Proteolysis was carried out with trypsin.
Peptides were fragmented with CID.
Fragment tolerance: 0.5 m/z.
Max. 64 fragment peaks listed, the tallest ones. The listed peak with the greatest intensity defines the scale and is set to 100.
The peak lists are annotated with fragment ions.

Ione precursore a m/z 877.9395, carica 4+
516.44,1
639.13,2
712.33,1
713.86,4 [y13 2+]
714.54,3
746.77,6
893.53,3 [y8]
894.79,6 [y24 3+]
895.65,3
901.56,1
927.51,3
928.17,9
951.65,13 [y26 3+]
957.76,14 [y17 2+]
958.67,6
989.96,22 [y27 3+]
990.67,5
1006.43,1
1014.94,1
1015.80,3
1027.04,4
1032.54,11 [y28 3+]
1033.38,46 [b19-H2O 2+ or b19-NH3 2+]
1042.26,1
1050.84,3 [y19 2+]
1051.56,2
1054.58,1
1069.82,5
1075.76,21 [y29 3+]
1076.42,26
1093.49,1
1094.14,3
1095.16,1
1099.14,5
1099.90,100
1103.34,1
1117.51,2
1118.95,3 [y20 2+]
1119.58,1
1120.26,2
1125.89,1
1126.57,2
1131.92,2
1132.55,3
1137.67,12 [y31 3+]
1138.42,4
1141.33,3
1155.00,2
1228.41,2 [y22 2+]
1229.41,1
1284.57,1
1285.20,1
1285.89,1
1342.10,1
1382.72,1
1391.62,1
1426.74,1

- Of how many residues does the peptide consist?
  Length: 32 residues.

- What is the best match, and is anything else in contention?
  VNAEEDAVILFAHADPFNEPVISHGPFVMNTK (0.99)